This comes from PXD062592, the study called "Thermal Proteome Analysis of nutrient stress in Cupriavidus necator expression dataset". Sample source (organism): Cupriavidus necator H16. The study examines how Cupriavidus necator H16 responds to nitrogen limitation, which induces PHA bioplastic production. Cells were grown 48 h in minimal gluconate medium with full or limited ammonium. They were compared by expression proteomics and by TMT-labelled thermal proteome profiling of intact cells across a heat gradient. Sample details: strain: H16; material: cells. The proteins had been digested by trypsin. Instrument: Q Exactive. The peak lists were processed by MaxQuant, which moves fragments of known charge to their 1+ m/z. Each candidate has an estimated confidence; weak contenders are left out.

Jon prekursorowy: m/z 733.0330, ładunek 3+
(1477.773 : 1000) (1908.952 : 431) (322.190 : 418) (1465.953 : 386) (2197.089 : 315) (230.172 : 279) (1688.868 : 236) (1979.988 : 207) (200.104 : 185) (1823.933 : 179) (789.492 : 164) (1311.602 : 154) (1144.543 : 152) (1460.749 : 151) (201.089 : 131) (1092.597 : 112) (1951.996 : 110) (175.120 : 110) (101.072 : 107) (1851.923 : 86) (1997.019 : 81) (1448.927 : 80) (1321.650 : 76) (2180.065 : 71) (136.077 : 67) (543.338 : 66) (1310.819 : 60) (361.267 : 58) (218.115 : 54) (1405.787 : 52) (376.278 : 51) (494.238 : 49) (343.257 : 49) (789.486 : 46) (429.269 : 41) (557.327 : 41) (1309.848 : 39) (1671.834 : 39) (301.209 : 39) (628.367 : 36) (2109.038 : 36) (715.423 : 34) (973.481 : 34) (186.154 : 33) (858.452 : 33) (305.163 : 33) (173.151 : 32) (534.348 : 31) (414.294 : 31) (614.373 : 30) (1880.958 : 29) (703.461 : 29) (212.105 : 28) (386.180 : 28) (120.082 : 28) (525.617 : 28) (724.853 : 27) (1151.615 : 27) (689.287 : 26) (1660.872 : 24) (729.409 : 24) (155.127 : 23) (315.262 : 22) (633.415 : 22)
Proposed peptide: [+229.1629]-K[+229.1629]SDSTDRNDPNYGAQA [very likely]
PTMs: a TMT 6/10/11-plex tag on the N-terminus and a TMT 6/10/11-plex tag on K1
Formula: C85[13C]8H147N25[15N]2O34
Theoretical neutral mass: 2196.0813 Da
Cleavages seen: 7 of 15
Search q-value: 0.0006
From protein: Protein-export membrane protein SecF (secF, Q0K730)
Residues: 308-323
Taxon: Cupriavidus necator
Neutral mass: 2196.077 Da
Residues whose order the peaks leave open: K1-D3, S4-D6, R7-D9, P10-N11, Q15-A16
Peak labels:
101.072  immonium Q
136.077  immonium Y
200.104  y2-H2O
201.089  y2-NH3
218.115  y2
230.172  whole tag
386.180  internal DRN
789.486  b3
1092.597  b6
1460.749  b9-NH3
1477.773  b9
1660.872  a11
1671.834  b11-NH3
1688.868  b11
1823.933  a12
1851.923  b12
1880.958  a13
1908.952  b13
1951.996  a14
1979.988  b14
2197.089  parent